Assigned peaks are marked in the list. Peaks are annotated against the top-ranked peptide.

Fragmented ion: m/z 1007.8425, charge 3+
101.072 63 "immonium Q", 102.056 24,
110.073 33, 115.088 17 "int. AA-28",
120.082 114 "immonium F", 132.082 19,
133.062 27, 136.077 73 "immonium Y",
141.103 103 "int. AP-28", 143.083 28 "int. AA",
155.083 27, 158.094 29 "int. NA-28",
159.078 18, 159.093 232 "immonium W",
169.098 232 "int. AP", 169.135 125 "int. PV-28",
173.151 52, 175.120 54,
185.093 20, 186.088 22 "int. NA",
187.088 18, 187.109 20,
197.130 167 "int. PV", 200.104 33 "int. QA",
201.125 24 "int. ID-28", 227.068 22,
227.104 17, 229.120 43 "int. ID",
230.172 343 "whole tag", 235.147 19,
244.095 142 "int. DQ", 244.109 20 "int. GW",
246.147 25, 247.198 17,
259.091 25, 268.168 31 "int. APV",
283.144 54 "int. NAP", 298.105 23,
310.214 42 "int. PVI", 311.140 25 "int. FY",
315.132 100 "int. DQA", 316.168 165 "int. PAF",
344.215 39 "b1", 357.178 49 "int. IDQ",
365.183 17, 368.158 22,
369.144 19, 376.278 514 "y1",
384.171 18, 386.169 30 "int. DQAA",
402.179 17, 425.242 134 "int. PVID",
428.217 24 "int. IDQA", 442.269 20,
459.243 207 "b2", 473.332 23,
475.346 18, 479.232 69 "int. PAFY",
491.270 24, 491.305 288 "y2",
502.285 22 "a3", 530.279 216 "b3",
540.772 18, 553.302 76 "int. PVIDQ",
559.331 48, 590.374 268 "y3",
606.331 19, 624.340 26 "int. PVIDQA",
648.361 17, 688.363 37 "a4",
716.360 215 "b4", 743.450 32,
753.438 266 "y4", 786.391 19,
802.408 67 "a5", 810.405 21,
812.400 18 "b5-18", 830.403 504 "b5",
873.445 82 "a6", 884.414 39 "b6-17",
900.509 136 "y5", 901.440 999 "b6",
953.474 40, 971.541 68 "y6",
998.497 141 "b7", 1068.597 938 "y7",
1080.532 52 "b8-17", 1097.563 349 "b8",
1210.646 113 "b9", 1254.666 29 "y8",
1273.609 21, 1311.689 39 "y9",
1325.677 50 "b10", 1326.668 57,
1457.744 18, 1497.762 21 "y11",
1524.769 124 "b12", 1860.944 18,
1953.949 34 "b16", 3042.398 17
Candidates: {"(tmt)-NDAWNAPVIDQAADGWPAFYVDK(tmt)": 0.99}
Bonds covered: 20 of 22; Stretches of unproven order: Q11-A12, A13-D14

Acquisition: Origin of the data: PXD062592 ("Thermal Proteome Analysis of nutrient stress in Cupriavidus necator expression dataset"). The sample under study is from Cupriavidus necator H16. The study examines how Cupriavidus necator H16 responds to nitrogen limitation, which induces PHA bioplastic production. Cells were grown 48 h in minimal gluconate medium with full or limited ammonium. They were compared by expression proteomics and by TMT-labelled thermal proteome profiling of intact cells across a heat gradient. Recorded for this sample: strain: H16; material: cells. Digestion was done with trypsin. MS used: Q Exactive. Note that fragments of known charge are reported as if singly charged.